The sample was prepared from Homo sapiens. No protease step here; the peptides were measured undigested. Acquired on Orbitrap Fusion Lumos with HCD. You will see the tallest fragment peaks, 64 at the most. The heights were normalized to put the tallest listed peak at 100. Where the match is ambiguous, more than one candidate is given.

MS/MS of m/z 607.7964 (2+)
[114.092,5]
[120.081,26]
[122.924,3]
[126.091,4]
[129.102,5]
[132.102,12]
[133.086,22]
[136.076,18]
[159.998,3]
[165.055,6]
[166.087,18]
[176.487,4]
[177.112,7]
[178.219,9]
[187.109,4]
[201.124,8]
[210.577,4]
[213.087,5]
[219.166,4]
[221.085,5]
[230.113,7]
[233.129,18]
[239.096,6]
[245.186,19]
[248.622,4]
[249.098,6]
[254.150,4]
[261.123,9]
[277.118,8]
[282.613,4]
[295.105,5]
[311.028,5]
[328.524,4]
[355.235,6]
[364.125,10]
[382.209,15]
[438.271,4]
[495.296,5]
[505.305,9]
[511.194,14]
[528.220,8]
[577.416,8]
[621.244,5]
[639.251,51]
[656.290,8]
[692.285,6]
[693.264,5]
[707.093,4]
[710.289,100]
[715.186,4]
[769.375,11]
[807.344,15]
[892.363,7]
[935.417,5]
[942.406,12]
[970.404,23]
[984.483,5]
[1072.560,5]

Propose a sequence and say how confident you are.
[-17.0265]-QHDFQAPYLL (0.99)

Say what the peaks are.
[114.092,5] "y1-H2O+"
[120.081,26] "imm F"
[122.924,3] "unassigned"
[126.091,4] "unassigned"
[129.102,5] "unassigned"
[132.102,12] "y1+"
[133.086,22] "unassigned"
[136.076,18] "imm Y"
[159.998,3] "unassigned"
[165.055,6] "unassigned"
[166.087,18] "unassigned"
[176.487,4] "unassigned"
[177.112,7] "unassigned"
[178.219,9] "unassigned"
[187.109,4] "unassigned"
[201.124,8] "unassigned"
[210.577,4] "unassigned"
[213.087,5] "unassigned"
[219.166,4] "unassigned"
[221.085,5] "unassigned"
[230.113,7] "unassigned"
[233.129,18] "int PY-CO"
[239.096,6] "unassigned"
[245.186,19] "y2+"
[248.622,4] "unassigned"
[249.098,6] "b2+"
[254.150,4] "unassigned"
[261.123,9] "int PY"
[277.118,8] "unassigned"
[282.613,4] "unassigned"
[295.105,5] "unassigned"
[311.028,5] "unassigned"
[328.524,4] "unassigned"
[355.235,6] "unassigned"
[364.125,10] "b3+"
[382.209,15] "unassigned"
[438.271,4] "unassigned"
[495.296,5] "unassigned"
[505.305,9] "y4+"
[511.194,14] "b4+"
[528.220,8] "int HDFQ"
[577.416,8] "unassigned"
[621.244,5] "b5-H2O+"
[639.251,51] "b5+"
[656.290,8] "unassigned"
[692.285,6] "b6-H2O+"
[693.264,5] "b6-NH3+"
[707.093,4] "unassigned"
[710.289,100] "b6+"
[715.186,4] "unassigned"
[769.375,11] "unassigned"
[807.344,15] "b7+"
[892.363,7] "unassigned"
[935.417,5] "unassigned"
[942.406,12] "a8+"
[970.404,23] "b8+"
[984.483,5] "unassigned"
[1072.560,5] "unassigned"

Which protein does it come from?
MICOS complex subunit MIC10 (MICOS10, Q5TGZ0), residues 59 to 68.

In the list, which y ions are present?
y1, y2 and y4.

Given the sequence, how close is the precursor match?
Calculated m/z: 607.7957; error: +1.2 ppm.